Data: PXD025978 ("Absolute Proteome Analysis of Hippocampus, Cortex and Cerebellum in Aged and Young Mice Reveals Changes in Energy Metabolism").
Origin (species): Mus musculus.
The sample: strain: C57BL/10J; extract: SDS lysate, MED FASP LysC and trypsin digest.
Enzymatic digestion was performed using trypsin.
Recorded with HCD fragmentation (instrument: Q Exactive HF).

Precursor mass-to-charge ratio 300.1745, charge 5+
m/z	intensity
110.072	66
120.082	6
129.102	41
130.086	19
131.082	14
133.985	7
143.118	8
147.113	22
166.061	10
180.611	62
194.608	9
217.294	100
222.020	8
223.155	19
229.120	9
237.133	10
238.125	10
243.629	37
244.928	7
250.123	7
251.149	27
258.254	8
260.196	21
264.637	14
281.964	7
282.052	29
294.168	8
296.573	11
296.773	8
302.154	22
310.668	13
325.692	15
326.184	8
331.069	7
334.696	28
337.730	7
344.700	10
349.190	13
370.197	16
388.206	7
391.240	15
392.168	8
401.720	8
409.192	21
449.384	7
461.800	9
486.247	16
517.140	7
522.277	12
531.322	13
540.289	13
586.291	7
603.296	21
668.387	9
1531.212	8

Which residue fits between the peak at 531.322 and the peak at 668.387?
The gap comes to 137.065. The residue that fits is histidine (H), residue mass 137.059.

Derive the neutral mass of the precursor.
Computed: 1495.836 Da. Method: (m/z − 1.00728) × 5.

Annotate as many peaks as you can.
y(1): 147.113
y(2): 260.196
y(4): 531.322
y(5): 668.387
y(5)++: 334.696
y(6)++: 391.240
b(2): 251.149
b(3): 388.206
b(3)++: 194.608
b(4)++: 238.125
b(6): 603.296
b(6)++: 302.154
y(1)-H2O: 129.102
y(1)-NH3: 130.086
y(5)-H2O++: 325.692
y(5)-NH3++: 326.184
b(3)-H2O: 370.197
b(4)-H2O++: 229.120
b(5)-H2O++: 264.637
a(2): 223.155
parent-H2O^5: 296.573
parent-NH3^5: 296.773
int. HR: 294.168
int. HRD: 409.192
int. IHRD: 522.277
H immonium: 110.072

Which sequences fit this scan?
HLHSAGIIHRDLK
Assignment confidence: very high
Close rivals: none